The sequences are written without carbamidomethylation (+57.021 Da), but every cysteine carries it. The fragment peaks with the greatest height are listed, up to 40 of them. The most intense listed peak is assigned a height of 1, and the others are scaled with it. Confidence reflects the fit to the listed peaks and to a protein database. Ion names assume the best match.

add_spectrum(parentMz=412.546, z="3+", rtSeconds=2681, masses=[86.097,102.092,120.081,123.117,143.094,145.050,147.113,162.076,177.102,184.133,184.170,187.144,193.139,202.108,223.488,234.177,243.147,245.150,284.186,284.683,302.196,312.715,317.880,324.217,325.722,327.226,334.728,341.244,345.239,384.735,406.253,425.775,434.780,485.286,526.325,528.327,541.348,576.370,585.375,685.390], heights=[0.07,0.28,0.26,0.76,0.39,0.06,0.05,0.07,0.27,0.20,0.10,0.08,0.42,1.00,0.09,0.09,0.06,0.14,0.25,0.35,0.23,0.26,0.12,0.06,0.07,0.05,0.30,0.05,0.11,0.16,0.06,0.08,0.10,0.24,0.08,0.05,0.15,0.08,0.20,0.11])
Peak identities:
120.081 → imm. F
147.113 → y1+
177.102 → a2+
Peptide matches:
1) GFGPTM[Oxidation]VHFVK [tentative]

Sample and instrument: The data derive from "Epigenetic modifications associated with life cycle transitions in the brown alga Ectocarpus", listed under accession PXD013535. The sample comes from Ectocarpus siliculosus. Experimental condition: strain: Ec32; material: histones from isolated nuclei; extract: acid-extracted histones, SDS-PAGE gel band, protease digest. The sample was digested using trypsin. The instrument was Q Exactive HF-X, and the fragmentation method was HCD.